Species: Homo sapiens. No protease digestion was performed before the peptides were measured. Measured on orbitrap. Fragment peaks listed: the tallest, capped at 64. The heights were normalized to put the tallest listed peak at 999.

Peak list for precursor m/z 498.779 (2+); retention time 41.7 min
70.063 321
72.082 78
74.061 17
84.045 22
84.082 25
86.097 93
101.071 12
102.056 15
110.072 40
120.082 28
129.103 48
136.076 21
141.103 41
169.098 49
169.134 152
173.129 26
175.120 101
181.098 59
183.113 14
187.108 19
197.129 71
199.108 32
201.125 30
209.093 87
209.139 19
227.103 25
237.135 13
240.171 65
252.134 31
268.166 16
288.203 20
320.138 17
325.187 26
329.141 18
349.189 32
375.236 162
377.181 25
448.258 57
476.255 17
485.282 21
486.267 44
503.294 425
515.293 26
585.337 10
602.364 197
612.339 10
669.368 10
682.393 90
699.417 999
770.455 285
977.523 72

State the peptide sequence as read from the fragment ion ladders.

Charge 2+ and m/z 498.779 put the neutral mass of the precursor at 995.543 Da.

For the y series, read from the C-terminus and start from water plus a proton (19.018):
y1 175.120: +156.102 = R
y2 288.203: +113.083 = L/I
y3 375.236: +87.033 = S
y4 503.294: +128.058 = Q
y5 602.364: +99.070 = V
y6 699.417: +97.053 = P
y7 770.455: +71.038 = A
Intact peptide (MH+) less the final y ion: 226.10 = possibly E + P

Combined: (226.10 Da)APVQSLR. These steps give only the mass of each gap. L stands for leucine or isoleucine, which have the same mass.

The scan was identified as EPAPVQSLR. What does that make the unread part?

EP weighs 226.095, for the gap of 226.10.
The whole peptide comes to 995.540 Da, against 995.543 measured.

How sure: 0.99
Marked peaks:
ion	m/z
y1	175.120
y2	288.203
y3	375.236
y4	503.294
y5	602.364
y6	699.417
y7	770.455
b2	227.103
y4-18	485.282
y4-17	486.267
y5-17	585.337
y6-17	682.393
b2-18	209.093
b4-18	377.181
b5-18	476.255
a1	102.056
a2	199.108
int. PA-28	141.103
int. PA	169.098
int. PV-28	169.134
int. SL-28	173.129
int. SL-18	183.113
int. PV	197.129
int. SL	201.125
int. APV	268.166
int. PVQ	325.187
imm. P	70.063
imm. V	72.082
imm. E-18	84.045
imm. L/I	86.097
imm. Q	101.071